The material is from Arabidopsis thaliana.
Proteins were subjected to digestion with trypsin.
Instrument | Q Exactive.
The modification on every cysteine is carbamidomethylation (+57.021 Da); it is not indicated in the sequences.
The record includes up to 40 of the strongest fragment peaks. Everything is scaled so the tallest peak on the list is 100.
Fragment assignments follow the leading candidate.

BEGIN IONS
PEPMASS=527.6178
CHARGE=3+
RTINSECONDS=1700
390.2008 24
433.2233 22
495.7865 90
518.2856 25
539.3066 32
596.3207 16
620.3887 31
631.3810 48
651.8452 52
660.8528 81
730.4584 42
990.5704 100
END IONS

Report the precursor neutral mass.
1579.832 Da; that is (m/z − 1.00728) times 3.

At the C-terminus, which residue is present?
Lysine (K).

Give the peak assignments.
390.20 b3, 495.79 y8 2+, 518.29 y4, 539.31 y9 2+, 596.32 b11 2+, 631.38 y5, 651.85 y12-H2O 2+, 660.85 y12 2+, 730.46 y6, 990.57 y8

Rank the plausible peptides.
{"FIEGGSPYVLKNEK": "99%"}